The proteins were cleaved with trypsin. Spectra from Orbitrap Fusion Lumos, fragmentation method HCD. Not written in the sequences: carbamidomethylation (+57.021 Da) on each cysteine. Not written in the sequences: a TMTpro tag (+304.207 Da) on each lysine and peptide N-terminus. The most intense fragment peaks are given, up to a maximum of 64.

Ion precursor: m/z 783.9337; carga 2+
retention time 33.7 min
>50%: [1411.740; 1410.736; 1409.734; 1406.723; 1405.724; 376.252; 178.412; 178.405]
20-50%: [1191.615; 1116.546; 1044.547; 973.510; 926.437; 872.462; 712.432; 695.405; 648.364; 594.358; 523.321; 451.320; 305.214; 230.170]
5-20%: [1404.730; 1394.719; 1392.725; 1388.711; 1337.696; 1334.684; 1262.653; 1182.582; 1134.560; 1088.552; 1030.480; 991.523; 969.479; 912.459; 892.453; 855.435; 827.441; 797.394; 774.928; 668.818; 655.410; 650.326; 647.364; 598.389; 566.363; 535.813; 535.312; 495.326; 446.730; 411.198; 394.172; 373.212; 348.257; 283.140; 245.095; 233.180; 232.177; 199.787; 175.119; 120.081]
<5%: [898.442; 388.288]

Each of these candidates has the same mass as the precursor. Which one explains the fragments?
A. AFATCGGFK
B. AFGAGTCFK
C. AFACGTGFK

A - AFATCGGFK. Ion types: b and y; matched: 16 for A, 8 for B and 12 for C.

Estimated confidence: very high, 99%
Ions assigned:
imm(F)	120.081
cleaved tag	305.214
a1+	348.257
b1+	376.252
y1+	451.320
a2+	495.326
b2+	523.321
a3+	566.363
b3+	594.358
y2+	598.389
y3+	655.410
b4+	695.405
y4+	712.432
p-H2O++	774.928
a5+	827.441
b5+	855.435
y5+	872.462
b6+	912.459
b7+	969.479
y6+	973.510
y7+	1044.547
a8+	1088.552
b8+	1116.546
y8+	1191.615